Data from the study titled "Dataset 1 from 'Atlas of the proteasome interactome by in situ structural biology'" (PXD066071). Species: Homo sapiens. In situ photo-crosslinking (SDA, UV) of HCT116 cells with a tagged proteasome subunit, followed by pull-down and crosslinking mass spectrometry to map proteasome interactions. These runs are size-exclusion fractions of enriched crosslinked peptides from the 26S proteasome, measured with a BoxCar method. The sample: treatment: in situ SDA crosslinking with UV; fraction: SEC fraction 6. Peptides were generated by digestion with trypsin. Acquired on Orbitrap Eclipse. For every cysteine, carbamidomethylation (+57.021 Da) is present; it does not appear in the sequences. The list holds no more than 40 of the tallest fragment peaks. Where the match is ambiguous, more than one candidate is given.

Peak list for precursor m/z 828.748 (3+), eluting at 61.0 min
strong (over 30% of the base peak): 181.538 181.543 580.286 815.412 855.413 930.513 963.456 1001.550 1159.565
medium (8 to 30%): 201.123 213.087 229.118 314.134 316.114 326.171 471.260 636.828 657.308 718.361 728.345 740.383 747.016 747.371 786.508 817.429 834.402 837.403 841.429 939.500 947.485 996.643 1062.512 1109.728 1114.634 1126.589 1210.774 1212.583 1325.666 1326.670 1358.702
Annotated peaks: 201.12 int LS | 213.09 int PD | 229.12 int DL | 326.17 int LPD | 471.26 int PPYL | 580.29 y11(2+) | 636.83 y12(2+) | 718.36 y13(2+) | 747.37 y7 | 815.41 y15(2+) | 834.40 y8 | 837.40 b7-H2O | 855.41 b7 | 947.49 y9 | 1062.51 y10 | 1159.57 y11 | 1212.58 b10 | 1325.67 b11 | 1326.67 b11 M+1
Interpretation: WLNTPGWPPYLPDLSPGDSLMK
Match confidence: 90%
Modified residues: none
Formula: C117H170N26O32S
Explained intensity: 51%
Bond coverage: 8 of 21
Neutral mass: 2483.222 Da
Order not fixed by the main ion series: W1-W7, P16-K22